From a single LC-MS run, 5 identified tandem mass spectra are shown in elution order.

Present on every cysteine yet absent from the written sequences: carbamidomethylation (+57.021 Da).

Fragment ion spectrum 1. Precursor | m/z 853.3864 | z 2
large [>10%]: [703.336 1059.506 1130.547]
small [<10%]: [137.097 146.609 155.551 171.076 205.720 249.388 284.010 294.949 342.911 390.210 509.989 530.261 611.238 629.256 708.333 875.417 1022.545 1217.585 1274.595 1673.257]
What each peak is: 390.21 -> y3 | 703.34 -> y6 | 875.42 -> y8 | 1059.51 -> y10 | 530.26 -> y10^2+ | 1130.55 -> y11 | 1217.59 -> y12 | 1274.60 -> y13 | 171.08 -> b2-18 | 629.26 -> b7-18
Suggested sequence: STENGSAPSTAPTDQSR, probability 0.90
Modifications: none; Intensity explained: 80%; Neutral mass: 1704.758 Da; Residues whose order the peaks leave open: S1-N4, P8-S9, T10-A11, P12-D14, Q15-R17

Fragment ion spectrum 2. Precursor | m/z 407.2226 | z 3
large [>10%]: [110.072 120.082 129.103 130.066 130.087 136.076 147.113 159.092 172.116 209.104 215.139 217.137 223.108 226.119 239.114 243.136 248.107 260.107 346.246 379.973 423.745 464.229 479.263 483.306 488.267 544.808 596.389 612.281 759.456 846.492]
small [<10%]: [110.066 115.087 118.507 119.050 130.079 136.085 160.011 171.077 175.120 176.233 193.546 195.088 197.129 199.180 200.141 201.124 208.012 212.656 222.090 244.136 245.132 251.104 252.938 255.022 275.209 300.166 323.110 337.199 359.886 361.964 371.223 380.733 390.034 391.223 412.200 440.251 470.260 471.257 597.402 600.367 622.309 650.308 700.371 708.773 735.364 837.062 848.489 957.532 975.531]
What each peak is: 147.11 -> y1 | 275.21 -> y2 | 346.25 -> y3 | 483.31 -> y4 | 596.39 -> y5 | 759.46 -> y6 | 846.49 -> y7 | 423.75 -> y7^2+ | 975.53 -> y8 | 488.27 -> y8^2+ | 544.81 -> y9^2+ | 245.13 -> b2 | 129.10 -> y1-18 | 130.09 -> y1-17 | 479.26 -> y8-18^2+ | 464.23 -> b8-18^2+ | 217.14 -> a2 | 200.14 -> internal AK | 209.10 -> internal HA | 215.14 -> internal LE-28 | 223.11 -> internal SY-28 | 243.14 -> internal LE | 251.10 -> internal SY | 337.20 -> internal HAK | 110.07 -> immonium H | 136.08 -> immonium Y
Suggested sequence: MLESYLHAKK, probability 0.99
Modifications: none; Intensity explained: 64%; Neutral mass: 1218.646 Da; Residues whose order the peaks leave open: none

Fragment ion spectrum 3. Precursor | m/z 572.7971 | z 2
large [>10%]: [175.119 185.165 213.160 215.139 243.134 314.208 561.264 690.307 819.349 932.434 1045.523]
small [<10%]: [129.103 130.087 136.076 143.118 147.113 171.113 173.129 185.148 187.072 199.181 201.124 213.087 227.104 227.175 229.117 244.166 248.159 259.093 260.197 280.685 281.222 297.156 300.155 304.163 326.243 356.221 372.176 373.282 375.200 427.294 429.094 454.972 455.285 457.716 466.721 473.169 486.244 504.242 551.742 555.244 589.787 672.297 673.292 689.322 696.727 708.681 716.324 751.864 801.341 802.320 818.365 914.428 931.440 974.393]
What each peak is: 175.12 -> y1 | 304.16 -> y2 | 375.20 -> y3 | 504.24 -> y4 | 561.26 -> y5 | 690.31 -> y6 | 819.35 -> y7 | 932.43 -> y8 | 466.72 -> y8^2+ | 1045.52 -> y9 | 213.16 -> b2 | 326.24 -> b3 | 455.29 -> b4 | 672.30 -> y6-18 | 801.34 -> y7-18 | 802.32 -> y7-17 | 914.43 -> y8-18 | 457.72 -> y8-18^2+ | 185.17 -> a2 | 427.29 -> a4 | 187.07 -> internal EG | 199.18 -> internal LL-28 | 215.14 -> internal LE-28 | 227.18 -> internal LL | 243.13 -> internal LE | 259.09 -> internal EE | 356.22 -> internal LLE | 372.18 -> internal LEE
Suggested sequence: VLLEEGEAQ(deam)R, probability 0.99
Modifications: deamidation on Q9; Intensity explained: 82%; Neutral mass: 1143.580 Da; Residues whose order the peaks leave open: none

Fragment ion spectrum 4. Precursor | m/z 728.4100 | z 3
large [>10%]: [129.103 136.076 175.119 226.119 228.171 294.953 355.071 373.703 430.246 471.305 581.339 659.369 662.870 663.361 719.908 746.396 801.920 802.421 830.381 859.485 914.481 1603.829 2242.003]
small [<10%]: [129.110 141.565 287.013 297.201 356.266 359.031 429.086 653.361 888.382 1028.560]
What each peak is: 175.12 -> y1 | 471.31 -> y4 | 659.37 -> y6 | 746.40 -> y7 | 373.70 -> y7^2+ | 859.49 -> y8 | 430.25 -> y8^2+ | 801.92 -> y15^2+ | 914.48 -> y17^2+ | 228.17 -> b2 | 356.27 -> b3 | 581.34 -> b11^2+ | 662.87 -> b12^2+ | 226.12 -> internal PQ | 136.08 -> immonium Y | 802.42 -> y15^2+ isotope
Suggested sequence: KVKPQPPLSDAYLSGMPAKR, probability 0.90
Modifications: none; Intensity explained: 65%; Neutral mass: 2182.208 Da; Residues whose order the peaks leave open: K1-V2, P4-Q5, P6-A11, G15-M16, P17-K19

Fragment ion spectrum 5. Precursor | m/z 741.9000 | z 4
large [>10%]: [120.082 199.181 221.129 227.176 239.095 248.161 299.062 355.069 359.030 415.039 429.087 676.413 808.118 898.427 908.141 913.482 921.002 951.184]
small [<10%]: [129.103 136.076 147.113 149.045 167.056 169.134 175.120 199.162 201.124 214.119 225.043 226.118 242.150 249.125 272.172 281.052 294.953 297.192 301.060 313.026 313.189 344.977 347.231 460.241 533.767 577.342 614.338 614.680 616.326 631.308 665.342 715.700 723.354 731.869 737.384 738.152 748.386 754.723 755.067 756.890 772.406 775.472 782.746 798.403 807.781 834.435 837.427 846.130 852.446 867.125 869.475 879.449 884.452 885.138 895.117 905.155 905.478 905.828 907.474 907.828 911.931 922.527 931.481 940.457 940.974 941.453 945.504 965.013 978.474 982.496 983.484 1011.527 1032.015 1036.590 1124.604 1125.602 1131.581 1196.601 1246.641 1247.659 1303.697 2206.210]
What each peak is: 147.11 -> y1 | 248.16 -> y2 | 347.23 -> y3 | 577.34 -> y5 | 676.41 -> y6 | 775.47 -> y7 | 922.53 -> y8 | 1036.59 -> y9 | 921.00 -> y15^2+ | 614.34 -> y15^3+ | 807.78 -> y20^3+ | 846.13 -> y21^3+ | 884.45 -> y22^3+ | 913.48 -> y23^3+ | 951.18 -> y24^3+ | 227.18 -> b2 | 1124.60 -> b10 | 965.01 -> b16^2+ | 129.10 -> y1-18 | 199.18 -> a2 | 201.12 -> internal LS | 120.08 -> immonium F | 136.08 -> immonium Y | 808.12 -> y20^3+ isotope | 1125.60 -> b10 isotope
Suggested sequence: ILSDDVPIRDYRIDEKNFVVVMVTK, probability 0.90
Modifications: none; Intensity explained: 47%; Neutral mass: 2963.571 Da; Residues whose order the peaks leave open: V6-D10, Y11-K16, V21-M22

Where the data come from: The sample was taken from Homo sapiens. Protease for the digest: trypsin. Frag. method: HCD.